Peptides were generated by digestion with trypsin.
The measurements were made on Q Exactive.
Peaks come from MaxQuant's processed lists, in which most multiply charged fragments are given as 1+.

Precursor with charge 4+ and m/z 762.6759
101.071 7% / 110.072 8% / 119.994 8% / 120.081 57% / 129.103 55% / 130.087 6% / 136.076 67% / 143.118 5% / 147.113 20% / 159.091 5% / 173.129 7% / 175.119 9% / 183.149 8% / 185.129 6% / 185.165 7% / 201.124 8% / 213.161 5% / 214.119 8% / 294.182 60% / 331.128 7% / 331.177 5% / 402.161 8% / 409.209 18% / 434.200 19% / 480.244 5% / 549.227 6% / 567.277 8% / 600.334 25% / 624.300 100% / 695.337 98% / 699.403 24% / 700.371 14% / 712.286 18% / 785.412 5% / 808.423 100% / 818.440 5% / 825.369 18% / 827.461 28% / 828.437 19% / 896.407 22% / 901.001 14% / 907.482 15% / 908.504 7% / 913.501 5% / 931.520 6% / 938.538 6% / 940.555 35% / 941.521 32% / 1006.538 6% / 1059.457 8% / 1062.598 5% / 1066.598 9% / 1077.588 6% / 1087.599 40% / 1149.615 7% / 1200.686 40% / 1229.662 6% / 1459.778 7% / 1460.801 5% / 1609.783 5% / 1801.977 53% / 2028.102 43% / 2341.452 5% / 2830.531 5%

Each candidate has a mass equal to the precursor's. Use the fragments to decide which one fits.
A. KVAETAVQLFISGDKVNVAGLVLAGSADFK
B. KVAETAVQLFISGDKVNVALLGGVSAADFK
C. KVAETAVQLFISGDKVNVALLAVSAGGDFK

Answer: A, KVAETAVQLFISGDKVNVAGLVLAGSADFK. Matched b and y ions stand at 20 for A, 14 for B and 13 for C.

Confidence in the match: 99%
Annotation:
  147.113 y1 +K
  294.182 y2 +F
  409.209 y3 +D
  480.244 y4 +A
  567.277 y5 +S
  624.300 y6 +G
  695.337 y7 +A
  808.423 y8 +L
  907.482 y9 +V
  1077.588 y11 +GL
  1460.801 y15
  600.334 b6
  699.403 b7 +V
  827.461 b8 +Q
  940.555 b9 +L
  1087.599 b10 +F
  1200.686 b11 +I
  1459.778 b14 +SGD
  901.001 b17++ +KVN
  2028.102 b20 +VAG
  129.103 y1-H2O
  130.087 y1-NH3
  941.521 b18-H2O++
  1062.598 b21-NH3++
  173.129 int(IS-CO)
  185.129 int(LA)
  185.165 int(LV-CO)
  201.124 int(IS)
  213.161 int(LV)
  214.119 int(VN)
  101.071 imm. Q
  120.081 imm. F